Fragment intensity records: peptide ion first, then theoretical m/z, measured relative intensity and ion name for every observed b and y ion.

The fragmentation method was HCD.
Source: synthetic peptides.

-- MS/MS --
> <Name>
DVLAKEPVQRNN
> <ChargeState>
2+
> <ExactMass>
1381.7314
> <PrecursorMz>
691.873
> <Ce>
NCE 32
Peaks
133.061 | 30 "y1"
215.103 | 380 "b2"
328.187 | 460 "b3"
364.196 | 30 "y6^2+"
399.224 | 160 "b4"
403.205 | 50 "y3"
492.765 | 120 "y8^2+"
527.319 | 30 "b5"
528.283 | 160 "y9^2+"
531.263 | 60 "y4"
568.825 | 20 "b10^2+"
584.825 | 140 "y10^2+"
625.846 | 50 "b11^2+"
630.332 | 30 "y5"
634.359 | 70 "y11^2+"
656.361 | 240 "b6"
727.385 | 999 "y6"
852.483 | 20 "b8"
856.427 | 470 "y7"
984.522 | 290 "y8"
1055.559 | 230 "y9"
1168.643 | 40 "y10"

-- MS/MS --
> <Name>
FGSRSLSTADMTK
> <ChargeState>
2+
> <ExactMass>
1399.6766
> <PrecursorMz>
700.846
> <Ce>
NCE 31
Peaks
147.113 | 330 "y1"
205.097 | 20 "b2"
248.160 | 400 "y2"
379.201 | 350 "y3"
494.228 | 90 "y4"
511.749 | 260 "b10^2+"
565.265 | 20 "y5"
577.269 | 30 "b11^2+"
627.311 | 30 "y12^2+"
627.793 | 70 "b12^2+"
648.346 | 40 "b6"
735.378 | 70 "b7"
753.345 | 40 "y7"
836.426 | 40 "b8"
907.463 | 120 "b9"
953.461 | 30 "y9"
1022.490 | 999 "b10"
1153.531 | 320 "b11"
1254.578 | 220 "b12"

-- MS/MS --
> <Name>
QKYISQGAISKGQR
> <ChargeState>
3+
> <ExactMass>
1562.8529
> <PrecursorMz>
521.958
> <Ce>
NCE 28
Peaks
288.167 | 10 "y5^2+"
344.709 | 10 "y6^2+"
360.199 | 20 "y3"
408.738 | 10 "y8^2+"
472.767 | 20 "y9^2+"
488.294 | 20 "y4"
516.283 | 999 "y10^2+"
572.825 | 70 "y11^2+"
575.326 | 60 "y5"
654.357 | 160 "y12^2+"
688.410 | 20 "y6"
816.469 | 20 "y8"

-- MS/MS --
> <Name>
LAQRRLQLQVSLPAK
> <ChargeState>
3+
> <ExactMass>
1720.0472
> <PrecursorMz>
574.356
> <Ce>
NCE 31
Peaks
147.113 | 437 "y1"
315.203 | 500 "y3"
647.391 | 375 "b11^2+"
703.933 | 999 "b12^2+"
704.941 | 250 "y12^2+"
787.978 | 562 "b14^2+"

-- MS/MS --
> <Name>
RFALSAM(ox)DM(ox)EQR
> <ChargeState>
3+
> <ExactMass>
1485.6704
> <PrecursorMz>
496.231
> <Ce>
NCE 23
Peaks
175.119 | 165 "y1"
290.131 | 59 "y4^2+"
303.178 | 188 "y2"
304.177 | 47 "b2"
323.687 | 82 "b6^2+"
347.645 | 153 "y5^2+"
375.214 | 176 "b3"
397.205 | 259 "b7^2+"
421.163 | 482 "y6^2+"
432.220 | 282 "y3"
454.718 | 129 "b8^2+"
456.681 | 200 "y7^2+"
488.298 | 400 "b4"
500.197 | 94 "y8^2+"
528.236 | 71 "b9^2+"
556.739 | 12 "y9^2+"
575.330 | 458 "b5"
579.255 | 223 "y4"
592.757 | 47 "b10^2+"
646.367 | 999 "b6"
656.787 | 24 "b11^2+"
694.282 | 928 "y5"
793.403 | 141 "b7"
841.318 | 306 "y6"
908.429 | 82 "b8"
912.355 | 82 "y7"